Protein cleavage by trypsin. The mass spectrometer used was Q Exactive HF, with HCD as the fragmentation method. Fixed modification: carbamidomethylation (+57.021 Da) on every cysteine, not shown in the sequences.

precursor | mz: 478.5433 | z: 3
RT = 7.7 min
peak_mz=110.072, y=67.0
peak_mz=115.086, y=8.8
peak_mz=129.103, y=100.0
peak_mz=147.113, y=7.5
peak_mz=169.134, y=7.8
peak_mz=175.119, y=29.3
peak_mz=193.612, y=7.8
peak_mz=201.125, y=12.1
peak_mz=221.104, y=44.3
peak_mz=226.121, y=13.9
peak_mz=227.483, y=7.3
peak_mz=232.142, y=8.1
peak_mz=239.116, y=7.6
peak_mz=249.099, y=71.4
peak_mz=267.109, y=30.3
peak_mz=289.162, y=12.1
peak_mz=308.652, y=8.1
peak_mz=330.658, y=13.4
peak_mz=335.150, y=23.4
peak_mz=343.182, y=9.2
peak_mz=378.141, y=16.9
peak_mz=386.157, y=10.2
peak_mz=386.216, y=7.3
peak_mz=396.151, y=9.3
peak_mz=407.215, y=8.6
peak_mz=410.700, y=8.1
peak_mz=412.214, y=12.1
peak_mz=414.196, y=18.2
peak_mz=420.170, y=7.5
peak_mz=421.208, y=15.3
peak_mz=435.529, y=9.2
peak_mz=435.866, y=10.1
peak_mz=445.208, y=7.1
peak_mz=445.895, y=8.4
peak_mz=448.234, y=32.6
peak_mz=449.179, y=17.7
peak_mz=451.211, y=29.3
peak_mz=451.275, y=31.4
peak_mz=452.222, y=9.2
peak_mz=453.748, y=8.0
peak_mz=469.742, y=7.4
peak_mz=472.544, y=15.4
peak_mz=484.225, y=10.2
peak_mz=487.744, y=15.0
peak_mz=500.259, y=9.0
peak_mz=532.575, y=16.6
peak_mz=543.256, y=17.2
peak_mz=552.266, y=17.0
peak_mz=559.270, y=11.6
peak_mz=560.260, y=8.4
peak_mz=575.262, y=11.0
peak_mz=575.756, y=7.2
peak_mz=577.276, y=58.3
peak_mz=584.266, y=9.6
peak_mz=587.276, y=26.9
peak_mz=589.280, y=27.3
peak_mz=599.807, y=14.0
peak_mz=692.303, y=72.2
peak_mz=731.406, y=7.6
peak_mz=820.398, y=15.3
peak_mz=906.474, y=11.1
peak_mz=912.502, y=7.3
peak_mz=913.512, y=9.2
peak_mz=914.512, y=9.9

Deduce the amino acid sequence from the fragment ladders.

For precursor m/z 478.5433 and charge 3+: neutral mass 1432.608 Da.

We read the y series from the C-terminus, starting from water plus a proton (19.018):
y1 175.119: +156.101 = R
y2 335.150: +160.031 = C(+57.02)
y3 448.234: +113.084 = L/I
y4 577.276: +129.042 = E
y5 692.303: +115.027 = D
y6 820.398: +128.095 = K
Going from the last y ion to the whole peptide (MH+): 613.22 = residues left unassigned

The b series goes from the N-terminus, and its starting value is a proton (1.007):
b2 267.109: +266.102 = a gap that could be E + H
b3 396.151: +129.042 = E

Across the two ladders, b 396.151 to the complement of y 820.398: 218.07 = a gap that could be A + M(+15.99), or M + S

What the steps support is <gap 266.102>E<gap 218.07>KDELCR; they leave the rest open. Mass does not tell L from I, so L stands for either.

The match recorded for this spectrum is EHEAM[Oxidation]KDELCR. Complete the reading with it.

266.102 Da is EH, whose residues add up to 266.102.
218.07 Da is AM[Oxidation], whose residues add up to 218.073.
The peptide's calculated mass is 1432.607 Da.

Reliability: secure
Explained peaks: 692.303 [y5]; 249.099 [b2-H2O]; 110.072 [imm H]; 577.276 [y4]; 448.234 [y3]; 267.109 [b2]; 175.119 [y1]; 335.150 [y2]; 449.179 [b4-H2O]; 552.266 [y9-CH4SO 2+]; 378.141 [b3-H2O]; 472.544 [precursor-H2O 3+]; 820.398 [y6]; 559.270 [y4-H2O]; 484.225 [y7 2+]; 435.866 [y10 3+ 13C]; 584.266 [y9 2+]; 396.151 [b3]; 435.529 [y10 3+]; 452.222 [y7-CH4SO 2+]; 410.700 [y6 2+]; 239.116 [a2]; 420.170 [b7-H2O 2+]